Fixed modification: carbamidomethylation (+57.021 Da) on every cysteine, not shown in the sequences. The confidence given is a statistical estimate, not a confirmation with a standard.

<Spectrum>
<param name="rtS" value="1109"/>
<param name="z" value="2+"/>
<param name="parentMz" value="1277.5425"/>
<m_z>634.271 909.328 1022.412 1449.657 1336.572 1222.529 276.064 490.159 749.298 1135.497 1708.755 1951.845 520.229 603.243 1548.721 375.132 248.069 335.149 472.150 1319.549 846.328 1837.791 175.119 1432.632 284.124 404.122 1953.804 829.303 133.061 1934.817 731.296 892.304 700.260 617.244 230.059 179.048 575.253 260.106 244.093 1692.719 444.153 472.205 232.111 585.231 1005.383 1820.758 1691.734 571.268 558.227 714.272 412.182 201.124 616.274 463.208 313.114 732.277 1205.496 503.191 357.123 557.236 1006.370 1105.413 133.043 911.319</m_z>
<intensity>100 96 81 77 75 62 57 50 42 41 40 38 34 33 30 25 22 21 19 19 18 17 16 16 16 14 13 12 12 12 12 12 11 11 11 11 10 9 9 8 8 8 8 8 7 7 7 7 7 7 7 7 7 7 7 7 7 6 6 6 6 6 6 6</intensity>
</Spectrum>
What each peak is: 634.271: y5, 909.328: y7, 1022.412: y8, 1449.657: y12, 1336.572: y11, 1222.529: y10, 276.064: b2, 490.159: b4, 749.298: y6, 1135.497: y9, 1708.755: y14, 1951.845: y16, 520.229: y4, 603.243: b5, 1548.721: y13, 375.132: b3, 248.069: a2, 335.149: y2, 472.150: b4-18, 1319.549: y11-17, 846.328: b7, 1837.791: y15, 175.119: y1, 1432.632: y12-17, 404.122: int NEC, 829.303: b7-17, 1934.817: y16-17, 892.304: y7-17, 700.260: b6-17, 617.244: y5-17, 260.106: int CV, 244.093: int NE, 472.205: int DINE, 232.111: int CV-28, 585.231: b5-18, 1005.383: y8-17, 1820.758: y15-17, 1691.734: y14-17, 201.124: int SL, 463.208: y3, 732.277: y6-17, 1205.496: y10-17, 503.191: int NECV, 357.123: b3-18, 133.043: imm C(cam)
Top candidate: N(+0.98)CVDINECVLNSLLCDNGQCR
Confidence: 99%
Other contenders: none close
Calculated mass: 2553.0716 Da; Cleavages seen: 19 of 20; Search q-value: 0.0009

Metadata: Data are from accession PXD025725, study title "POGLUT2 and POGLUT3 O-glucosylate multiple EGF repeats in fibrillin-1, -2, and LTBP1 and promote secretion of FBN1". Taxon: Homo sapiens. Experimental condition: strain: HEK293T; material: recombinant protein purified from conditioned medium; genotype: wild type; protein: FBN1 N-terminal fragment. Protease for the digest: trypsin. Fragment spectra were generated by HCD and measured on Q Exactive.